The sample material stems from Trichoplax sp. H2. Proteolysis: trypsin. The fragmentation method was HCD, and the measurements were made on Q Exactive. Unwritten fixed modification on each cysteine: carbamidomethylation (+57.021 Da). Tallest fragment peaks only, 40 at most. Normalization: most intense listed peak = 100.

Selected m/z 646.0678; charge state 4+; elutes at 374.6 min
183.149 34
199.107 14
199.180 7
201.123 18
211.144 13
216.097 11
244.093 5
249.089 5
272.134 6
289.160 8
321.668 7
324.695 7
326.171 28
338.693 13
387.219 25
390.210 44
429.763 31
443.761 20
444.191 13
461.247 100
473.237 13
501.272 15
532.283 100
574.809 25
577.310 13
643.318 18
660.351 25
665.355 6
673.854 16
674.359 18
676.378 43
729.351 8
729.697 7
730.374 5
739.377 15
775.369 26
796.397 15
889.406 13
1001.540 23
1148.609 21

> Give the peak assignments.
y2 +NR = 289.160; y3 +T = 390.210; y4 +A = 461.247; y5 +A = 532.283; y7 +DQ = 775.369; y8 +N = 889.406; b4 = 577.310; b5 +V = 676.378; b5++ = 338.693; b6++ +P = 387.219; b7++ +I = 443.761; b8 +D = 1001.540; b8++ = 501.272; b9 +F = 1148.609; b9++ = 574.809; b11++ +PT = 673.854; b12++ +M = 739.377; b13++ +N = 796.397; y2-NH3 = 272.134; y6-NH3 = 643.318; y6-H2O++ = 321.668; b12-H2O++ = 730.374; internal PI-CO = 183.149; internal PT = 199.107; internal PI = 211.144; internal NT = 216.097; internal DQ = 244.093; internal EVP = 326.171; internal PTMN = 444.191; internal PIDF = 473.237; b11++ isotope = 674.359

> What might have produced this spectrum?
KRYEVPIDFPTMNTNDQAATNR
Certainty: 99%
Other contenders: none in contention

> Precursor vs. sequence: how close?
Calc. m/z 646.0670, error +1.2 ppm.